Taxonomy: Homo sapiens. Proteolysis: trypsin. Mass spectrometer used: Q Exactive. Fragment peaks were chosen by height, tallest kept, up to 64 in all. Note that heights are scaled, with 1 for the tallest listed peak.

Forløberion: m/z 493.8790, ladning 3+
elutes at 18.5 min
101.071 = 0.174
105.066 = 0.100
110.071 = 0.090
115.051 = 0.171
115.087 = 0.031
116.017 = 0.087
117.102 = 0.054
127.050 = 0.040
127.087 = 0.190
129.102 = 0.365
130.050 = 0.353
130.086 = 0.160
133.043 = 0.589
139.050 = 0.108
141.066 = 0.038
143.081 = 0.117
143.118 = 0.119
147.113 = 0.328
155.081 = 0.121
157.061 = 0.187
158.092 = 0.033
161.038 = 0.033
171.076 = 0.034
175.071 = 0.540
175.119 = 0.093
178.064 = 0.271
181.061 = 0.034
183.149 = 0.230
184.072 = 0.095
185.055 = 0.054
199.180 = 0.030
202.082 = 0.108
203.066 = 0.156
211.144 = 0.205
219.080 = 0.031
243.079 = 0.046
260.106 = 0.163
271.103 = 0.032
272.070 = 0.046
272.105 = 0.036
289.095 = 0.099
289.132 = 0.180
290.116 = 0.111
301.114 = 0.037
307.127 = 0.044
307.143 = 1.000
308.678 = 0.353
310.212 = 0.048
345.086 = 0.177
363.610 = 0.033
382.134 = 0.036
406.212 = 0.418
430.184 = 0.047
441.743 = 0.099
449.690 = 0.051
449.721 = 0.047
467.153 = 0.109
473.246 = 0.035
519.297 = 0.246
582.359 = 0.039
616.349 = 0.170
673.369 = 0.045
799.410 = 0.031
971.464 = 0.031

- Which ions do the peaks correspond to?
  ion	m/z
immonium Q	101.071
int. GG	115.051
int. GP-CO	127.087
y1-H2O	129.102
y1-NH3	130.086
immonium C(cam)	133.043
y1	147.113
int. GP	155.081
a2	175.071
int. PL-CO	183.149
int. SGG-H2O	184.072
b2-H2O	185.055
int. SGG	202.082
b2	203.066
int. PL	211.144
int. VC[+57.0215]	260.106
int. C[+57.0215]Q	289.095
y2-H2O	289.132
y2-NH3	290.116
int. QGD	301.114
y2	307.143
y5²⁺	308.678
int. PLV	310.212
b3-H2O	345.086
y3	406.212
y4	519.297
y5	616.349
y6	673.369
y8-H2O	799.410
y10-H2O	971.464

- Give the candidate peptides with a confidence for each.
  DSC[+57.0215]QGDSGGPLVC[+57.0215]K
Probability correct: 99%

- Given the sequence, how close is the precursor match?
  A theoretical m/z of 493.8783 puts the error at +1.5 ppm.

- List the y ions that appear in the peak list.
  y1, y2, y3, y4, y5 and y6.

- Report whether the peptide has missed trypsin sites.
  No site was missed.

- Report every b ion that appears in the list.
  b2.